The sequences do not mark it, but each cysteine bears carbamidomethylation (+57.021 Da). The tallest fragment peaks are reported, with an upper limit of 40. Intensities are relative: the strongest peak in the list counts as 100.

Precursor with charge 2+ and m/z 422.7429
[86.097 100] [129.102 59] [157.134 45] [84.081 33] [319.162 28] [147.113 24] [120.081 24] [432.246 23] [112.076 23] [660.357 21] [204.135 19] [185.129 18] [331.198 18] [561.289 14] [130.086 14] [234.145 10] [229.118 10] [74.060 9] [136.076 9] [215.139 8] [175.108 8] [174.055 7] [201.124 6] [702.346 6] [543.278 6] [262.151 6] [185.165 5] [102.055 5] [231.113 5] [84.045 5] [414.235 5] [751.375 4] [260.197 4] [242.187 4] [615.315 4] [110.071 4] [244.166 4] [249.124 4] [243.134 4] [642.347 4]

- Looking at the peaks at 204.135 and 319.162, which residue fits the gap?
  A difference of 115.027 is observed; it matches asparagine (N) with deamidation, residue mass 115.027.

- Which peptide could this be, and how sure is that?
  ALVEIN[+0.9840]GK
Confidence: 99%

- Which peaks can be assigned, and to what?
  - 86.097: imm(L/I)
- 129.102: y1-18
- 157.134: a2
- 84.081: imm(K-17)
- 319.162: y3
- 147.113: y1
- 432.246: y4
- 660.357: y6
- 204.135: y2
- 185.129: b2
- 561.289: y5
- 130.086: y1-17
- 229.118: int VE
- 215.139: int EI-28
- 201.124: int VE-28
- 543.278: y5-18
- 102.055: imm(E)
- 84.045: imm(E-18)
- 414.235: y4-18
- 243.134: int EI
- 642.347: y6-18